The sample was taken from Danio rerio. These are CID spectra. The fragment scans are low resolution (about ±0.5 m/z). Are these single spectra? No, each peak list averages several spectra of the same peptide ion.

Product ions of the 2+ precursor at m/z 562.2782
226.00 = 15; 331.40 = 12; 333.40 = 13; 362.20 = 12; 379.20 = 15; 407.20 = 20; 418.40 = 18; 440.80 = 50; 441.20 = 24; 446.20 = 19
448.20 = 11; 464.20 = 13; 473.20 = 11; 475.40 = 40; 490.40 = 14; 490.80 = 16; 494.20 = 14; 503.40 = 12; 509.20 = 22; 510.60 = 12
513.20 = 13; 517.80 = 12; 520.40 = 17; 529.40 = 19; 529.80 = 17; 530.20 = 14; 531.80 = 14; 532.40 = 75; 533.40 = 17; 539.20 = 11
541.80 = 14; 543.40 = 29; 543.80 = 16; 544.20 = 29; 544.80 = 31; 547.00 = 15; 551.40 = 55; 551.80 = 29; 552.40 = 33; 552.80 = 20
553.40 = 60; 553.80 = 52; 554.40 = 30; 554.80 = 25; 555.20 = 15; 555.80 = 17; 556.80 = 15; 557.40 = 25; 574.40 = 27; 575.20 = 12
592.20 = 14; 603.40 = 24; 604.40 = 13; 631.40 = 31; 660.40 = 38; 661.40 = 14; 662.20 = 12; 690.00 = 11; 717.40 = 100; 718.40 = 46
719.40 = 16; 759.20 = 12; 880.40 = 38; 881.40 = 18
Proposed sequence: GSVYGGAGGSGVR
How sure: high
Modifications: none
Calculated mass: 1122.5418 Da
Intensity explained: 43%
Labelled peaks:
379.20	a_4+
407.20	b_4+
418.40	y_4+
440.80	y_10++
446.20	b_5-H2O+
464.20	b_5+
475.40	y_5+
490.40	y_11++
532.40	y_6+
533.40	y_6+ M+1
553.40	prec-H2O++
574.40	b_7-H2O+
603.40	y_7+
660.40	y_8+
661.40	y_8+ M+1
717.40	y_9+
718.40	y_9+ M+1
880.40	y_10+
881.40	y_10+ M+1